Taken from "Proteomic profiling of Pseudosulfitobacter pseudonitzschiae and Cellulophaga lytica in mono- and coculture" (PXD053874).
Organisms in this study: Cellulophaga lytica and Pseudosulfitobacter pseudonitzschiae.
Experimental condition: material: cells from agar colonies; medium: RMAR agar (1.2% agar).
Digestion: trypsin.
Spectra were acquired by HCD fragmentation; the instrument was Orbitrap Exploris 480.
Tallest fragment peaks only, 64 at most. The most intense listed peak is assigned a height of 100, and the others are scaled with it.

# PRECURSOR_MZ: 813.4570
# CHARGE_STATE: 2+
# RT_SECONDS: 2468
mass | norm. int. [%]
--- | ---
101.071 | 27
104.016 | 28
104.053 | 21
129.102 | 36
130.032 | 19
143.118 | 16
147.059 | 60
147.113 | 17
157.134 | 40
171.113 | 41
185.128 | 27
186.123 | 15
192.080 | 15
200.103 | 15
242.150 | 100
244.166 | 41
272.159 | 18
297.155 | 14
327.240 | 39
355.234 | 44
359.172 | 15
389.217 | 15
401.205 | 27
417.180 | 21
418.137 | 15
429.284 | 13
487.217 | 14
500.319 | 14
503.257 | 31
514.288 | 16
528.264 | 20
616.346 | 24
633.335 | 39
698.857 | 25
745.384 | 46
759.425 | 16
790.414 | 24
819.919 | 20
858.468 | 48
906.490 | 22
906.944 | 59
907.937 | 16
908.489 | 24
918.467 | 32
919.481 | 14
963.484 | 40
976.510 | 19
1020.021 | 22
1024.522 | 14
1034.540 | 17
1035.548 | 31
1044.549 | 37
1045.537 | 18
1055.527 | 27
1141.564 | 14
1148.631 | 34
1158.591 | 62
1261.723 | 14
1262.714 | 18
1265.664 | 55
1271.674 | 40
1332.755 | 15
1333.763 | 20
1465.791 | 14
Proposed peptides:
- VAAIINWIEINNQK	99%
Modifications: none | Calculated mass: 1624.8937 Da | Precursor mass error: +3.5 ppm | Backbone bonds with an ion: 11 of 13 | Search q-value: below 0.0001
Fragment annotation: 147.11 y1, 389.22 y3, 503.26 y4, 616.35 y5, 745.38 y6, 858.47 y7, 1044.55 y8, 1158.59 y9, 1271.67 y10, 171.11 b2, 242.15 b3, 355.23 b4, 129.10 y1-H2O, 1141.56 y9-NH3, 143.12 a2, 327.24 a4, 101.07 immonium Q